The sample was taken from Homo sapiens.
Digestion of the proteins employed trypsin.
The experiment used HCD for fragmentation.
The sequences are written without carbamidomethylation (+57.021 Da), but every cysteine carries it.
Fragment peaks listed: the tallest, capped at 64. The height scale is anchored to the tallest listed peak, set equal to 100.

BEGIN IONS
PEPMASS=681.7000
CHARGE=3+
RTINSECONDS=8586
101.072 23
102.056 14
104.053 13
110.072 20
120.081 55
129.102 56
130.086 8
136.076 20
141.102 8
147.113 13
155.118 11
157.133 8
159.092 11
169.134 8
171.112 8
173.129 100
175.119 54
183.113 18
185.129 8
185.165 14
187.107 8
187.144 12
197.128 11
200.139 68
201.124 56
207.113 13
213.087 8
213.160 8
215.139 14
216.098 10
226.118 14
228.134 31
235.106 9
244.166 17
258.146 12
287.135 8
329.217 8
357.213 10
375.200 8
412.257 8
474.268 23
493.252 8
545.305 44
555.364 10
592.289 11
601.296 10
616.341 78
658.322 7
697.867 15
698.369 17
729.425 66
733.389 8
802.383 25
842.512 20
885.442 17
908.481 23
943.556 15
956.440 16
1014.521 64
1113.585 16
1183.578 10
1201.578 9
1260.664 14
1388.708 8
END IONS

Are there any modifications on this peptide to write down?
No modifications to list.

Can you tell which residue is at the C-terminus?
R, arginine.

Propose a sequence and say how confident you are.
{"NLSDRLGESQTLLAAAVER": "99%"}

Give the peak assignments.
Q immonium 101.072 | E immonium 102.056 | y(1) 175.119 | a(2) 200.139 | b(2) 228.134 | y(2)-NH3 287.135 | y(4) 474.268 | y(5) 545.305 | b(11)-H2O^2+ 592.289 | b(11)^2+ 601.296 | y(6) 616.341 | y(7) 729.425 | y(8) 842.512 | b(8) 885.442 | y(17)^2+ 908.481 | y(9) 943.556 | b(11)-H2O 1183.578 | b(11) 1201.578

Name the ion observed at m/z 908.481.
m/z 908.481 is y(17)^2+: the last 17 residues (SDRLGESQTLLAAAVER), charge 2+.